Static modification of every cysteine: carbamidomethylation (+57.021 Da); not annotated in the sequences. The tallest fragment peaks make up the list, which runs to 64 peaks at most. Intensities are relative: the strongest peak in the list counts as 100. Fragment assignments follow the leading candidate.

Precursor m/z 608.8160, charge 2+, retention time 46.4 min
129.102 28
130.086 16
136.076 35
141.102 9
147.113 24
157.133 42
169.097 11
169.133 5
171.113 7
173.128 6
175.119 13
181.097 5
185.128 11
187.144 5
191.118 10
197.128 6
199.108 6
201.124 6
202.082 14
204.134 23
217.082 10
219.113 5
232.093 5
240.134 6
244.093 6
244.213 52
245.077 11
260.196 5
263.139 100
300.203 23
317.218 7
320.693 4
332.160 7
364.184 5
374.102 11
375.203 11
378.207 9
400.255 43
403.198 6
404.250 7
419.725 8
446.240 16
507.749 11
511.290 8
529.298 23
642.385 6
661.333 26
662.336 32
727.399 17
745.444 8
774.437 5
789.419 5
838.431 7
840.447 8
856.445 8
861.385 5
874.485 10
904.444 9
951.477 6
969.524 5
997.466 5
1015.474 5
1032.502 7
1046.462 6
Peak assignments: 147.113 is y1 | 204.134 is y2 | 400.255 is y4 | 529.298 is y5 | 642.385 is y6 | 789.419 is y7 | 904.444 is y8 | 1032.502 is y9 | 185.128 is b2 | 129.102 is y1-H2O | 130.086 is y1-NH3 | 511.290 is y5-H2O | 840.447 is y8-CH4SO | 1015.474 is y9-NH3 | 507.749 is y9-H2O++ | 157.133 is a2
Best match: AIQDM(ox)LEPVGK, near certain, 99%
Molecular formula: C52H89N13O18S
Theoretical neutral mass: 1215.6169 Da
Precursor mass error: +0.4 ppm
Bond coverage: 8 of 10
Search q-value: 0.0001
Organism: Entamoeba histolytica
Precursor neutral mass: 1215.617 Da
Residues the ladder does not order: A1-I2, P8-V9

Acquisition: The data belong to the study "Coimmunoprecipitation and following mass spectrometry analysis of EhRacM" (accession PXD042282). Species of origin: Entamoeba histolytica HM-1:IMSS. Sample details: strain: HM-1:IMSS; material: trophozoites; genotype: HA-EhRacM overexpression; treatment: DSP crosslinking; medium: BIS medium; extract: anti-HA co-immunoprecipitation eluate. Peptides were generated by digestion with trypsin. Mass spectrometer: Orbitrap Fusion Lumos.